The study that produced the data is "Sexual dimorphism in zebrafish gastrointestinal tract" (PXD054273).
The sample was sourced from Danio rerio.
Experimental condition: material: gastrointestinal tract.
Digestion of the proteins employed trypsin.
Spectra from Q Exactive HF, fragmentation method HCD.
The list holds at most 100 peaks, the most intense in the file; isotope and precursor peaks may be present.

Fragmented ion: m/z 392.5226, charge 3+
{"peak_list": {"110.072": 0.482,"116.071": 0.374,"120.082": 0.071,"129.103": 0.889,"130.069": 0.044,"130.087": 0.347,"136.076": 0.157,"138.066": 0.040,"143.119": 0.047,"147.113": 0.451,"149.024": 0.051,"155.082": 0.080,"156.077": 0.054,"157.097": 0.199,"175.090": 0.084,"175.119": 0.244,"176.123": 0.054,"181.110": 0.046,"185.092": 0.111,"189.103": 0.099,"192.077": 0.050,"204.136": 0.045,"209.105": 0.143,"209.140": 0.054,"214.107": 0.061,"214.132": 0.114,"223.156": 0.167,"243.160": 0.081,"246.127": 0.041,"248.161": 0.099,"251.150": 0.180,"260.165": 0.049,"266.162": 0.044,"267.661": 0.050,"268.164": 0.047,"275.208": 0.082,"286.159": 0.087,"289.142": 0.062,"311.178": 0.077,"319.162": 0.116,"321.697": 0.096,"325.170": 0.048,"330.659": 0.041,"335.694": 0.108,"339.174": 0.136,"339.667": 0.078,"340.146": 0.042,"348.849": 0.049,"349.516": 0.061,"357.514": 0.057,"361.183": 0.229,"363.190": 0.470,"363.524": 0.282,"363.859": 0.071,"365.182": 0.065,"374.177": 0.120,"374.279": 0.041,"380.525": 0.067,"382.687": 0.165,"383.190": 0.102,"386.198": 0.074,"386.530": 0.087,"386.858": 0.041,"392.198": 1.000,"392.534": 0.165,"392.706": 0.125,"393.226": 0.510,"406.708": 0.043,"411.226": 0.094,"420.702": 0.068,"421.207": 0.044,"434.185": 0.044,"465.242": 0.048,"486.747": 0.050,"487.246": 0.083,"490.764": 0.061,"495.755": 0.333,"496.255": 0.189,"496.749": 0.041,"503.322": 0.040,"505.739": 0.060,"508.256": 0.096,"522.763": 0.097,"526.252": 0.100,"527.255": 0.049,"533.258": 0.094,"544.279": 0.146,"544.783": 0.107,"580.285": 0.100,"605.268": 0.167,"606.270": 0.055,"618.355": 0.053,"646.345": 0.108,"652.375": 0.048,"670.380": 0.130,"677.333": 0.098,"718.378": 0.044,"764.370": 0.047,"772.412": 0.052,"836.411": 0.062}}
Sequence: MAHAM[+15.9949]DEVKK (99%)
PTMs: oxidation on M5
Calculated monoisotopic mass: 1174.5475 Da
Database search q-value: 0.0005
Taxon: Danio rerio
Residues whose order the peaks leave open: A4-M5
What each peak is: y1 = 147.113, y2 = 275.208, y3 = 374.279, y4 = 503.322, y5 = 618.355, y7 = 836.411, y8++ = 487.246, y9++ = 522.763, b3 = 340.146, y1-H2O = 129.103, y1-NH3 = 130.087, y4-H2O++ = 243.160, y9-CH4SO++ = 490.764, a2 = 175.090, H immonium = 110.072